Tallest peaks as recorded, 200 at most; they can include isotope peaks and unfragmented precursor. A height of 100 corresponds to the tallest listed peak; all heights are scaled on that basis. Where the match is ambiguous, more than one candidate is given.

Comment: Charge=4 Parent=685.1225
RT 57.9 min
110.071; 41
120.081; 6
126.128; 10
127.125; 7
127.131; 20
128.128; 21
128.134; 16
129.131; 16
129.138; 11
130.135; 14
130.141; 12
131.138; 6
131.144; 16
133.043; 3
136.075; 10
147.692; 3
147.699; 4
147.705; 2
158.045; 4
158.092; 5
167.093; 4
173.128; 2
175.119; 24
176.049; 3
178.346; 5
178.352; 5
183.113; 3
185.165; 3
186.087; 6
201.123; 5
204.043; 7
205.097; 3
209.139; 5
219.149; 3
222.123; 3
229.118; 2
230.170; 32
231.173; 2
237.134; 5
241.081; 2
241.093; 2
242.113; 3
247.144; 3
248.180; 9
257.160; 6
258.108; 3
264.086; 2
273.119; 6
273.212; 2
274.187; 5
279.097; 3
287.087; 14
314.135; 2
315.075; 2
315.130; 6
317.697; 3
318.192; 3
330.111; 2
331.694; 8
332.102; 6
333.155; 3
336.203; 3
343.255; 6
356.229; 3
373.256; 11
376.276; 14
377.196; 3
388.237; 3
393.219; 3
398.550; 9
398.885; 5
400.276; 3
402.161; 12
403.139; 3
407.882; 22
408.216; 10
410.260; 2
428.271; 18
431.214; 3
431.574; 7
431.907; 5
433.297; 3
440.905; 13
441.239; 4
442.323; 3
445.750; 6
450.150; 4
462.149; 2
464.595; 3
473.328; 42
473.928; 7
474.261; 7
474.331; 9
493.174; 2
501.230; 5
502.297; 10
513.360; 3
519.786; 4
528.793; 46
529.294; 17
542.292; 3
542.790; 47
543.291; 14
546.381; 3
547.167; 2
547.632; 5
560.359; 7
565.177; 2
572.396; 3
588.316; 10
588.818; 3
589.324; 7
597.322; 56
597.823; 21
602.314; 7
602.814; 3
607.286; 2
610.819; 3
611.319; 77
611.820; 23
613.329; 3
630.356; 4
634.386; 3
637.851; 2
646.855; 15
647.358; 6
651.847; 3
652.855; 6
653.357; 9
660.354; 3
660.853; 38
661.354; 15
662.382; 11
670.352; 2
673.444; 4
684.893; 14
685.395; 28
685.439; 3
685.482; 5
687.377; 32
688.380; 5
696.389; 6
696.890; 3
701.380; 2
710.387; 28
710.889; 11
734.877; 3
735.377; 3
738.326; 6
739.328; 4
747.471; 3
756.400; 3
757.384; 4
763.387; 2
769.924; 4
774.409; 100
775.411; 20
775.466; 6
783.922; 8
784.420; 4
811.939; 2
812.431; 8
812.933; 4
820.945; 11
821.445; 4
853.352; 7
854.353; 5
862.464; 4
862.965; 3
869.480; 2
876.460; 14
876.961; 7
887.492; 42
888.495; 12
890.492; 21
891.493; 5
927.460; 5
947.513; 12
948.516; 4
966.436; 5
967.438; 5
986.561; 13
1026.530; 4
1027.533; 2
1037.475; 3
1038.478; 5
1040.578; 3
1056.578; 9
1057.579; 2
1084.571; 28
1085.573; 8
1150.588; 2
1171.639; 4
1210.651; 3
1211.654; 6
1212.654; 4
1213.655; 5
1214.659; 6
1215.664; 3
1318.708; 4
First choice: [+229.1629]-PTPHLDGHHVVFGQVISGQEVVR, probability 0.99
Formula: C120[13C]4H194N35[15N]O34
Monoisotopic mass: 2736.4663 Da
Precursor error: -2.0 ppm
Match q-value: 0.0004
Matched peaks:
- y7, 774.409
- b9++, 611.319
- b8++, 542.790
- y8, 887.492
- imm(H), 110.071
- b10++, 660.853
- cleaved tag, 230.170
- y6, 687.377
- b8, 1084.571
- b11++, 710.387
- y1, 175.119
- b9++ iso1, 611.820
- b9+++, 407.882
- reporter ion, 128.128
- b6, 890.492
- reporter ion, 127.131
- y7 iso1, 775.411
- b2, 428.271
- reporter ion, 128.134
- reporter ion, 131.144
- reporter ion, 129.131
- b10++ iso1, 661.354
- b14++, 876.460
- b8++ iso1, 543.291
- reporter ion, 130.135
- b10+++, 440.905
- y9, 986.561
- y8 iso1, 888.495
- int SGQE, 402.161
- b7, 947.513
- reporter ion, 130.141
- reporter ion, 129.138
- y3, 373.256
- b11++ iso1, 710.889
- b4, 662.382
- b9+++ iso1, 408.216
- reporter ion, 126.128
- y4, 502.297
- a8, 1056.578
- b4++, 331.694
- b8 iso1, 1085.573
- b12++, 783.922
- b13++, 812.431
- reporter ion, 127.125
- b14++ iso1, 876.961
- b7++, 474.261
- b9-H2O++, 602.314
- b11+++, 473.928
- reporter ion, 131.138
- int GQ, 186.087
- int GQE, 315.130
- y2-NH3, 257.160
- imm(F), 120.081
- b6++, 445.750
- int SGQ, 273.119
- b5, 775.466
- y2, 274.187
- y6 iso1, 688.380
- int HV-CO, 209.139
- b6 iso1, 891.493
- int IS, 201.123
- int HV, 237.134
- y1-NH3, 158.092
- b13++ iso1, 812.933
- b10+++ iso1, 441.239
- y12, 1318.708
- y7-NH3, 757.384
- y5, 630.356
- y11, 1171.639
- b7 iso1, 948.516
- b12++ iso1, 784.420
- int FGQ, 333.155
- b10-H2O++, 651.847
- int IS-H2O, 183.113
- y7-H2O, 756.400
- a2, 400.276
- int HVV, 336.203
- y5-NH3, 613.329
- int QE, 258.108
- b9-H2O++ iso1, 602.814
- int GHHV, 431.214
- int VF-CO, 219.149
- int FG, 205.097
- a4, 634.386
- b5++, 388.237
- a5, 747.471
- y3-NH3, 356.229
- int VF, 247.144
- y8-H2O, 869.480
- int IS-CO, 173.128
- int LD, 229.118
- cleaved tag iso1, 231.173
- b11-H2O++, 701.380
- a8 iso1, 1057.579
- y6-NH3, 670.352
- b2-H2O, 410.260

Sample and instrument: Organisms in this study: Homo sapiens and Mus musculus. Recorded for this sample: material: patient-derived xenograft tumor; clinical group: ER-positive breast cancer; fraction: 05. Digest: trypsin. MS2 spectra: HCD, acquired on LTQ Orbitrap.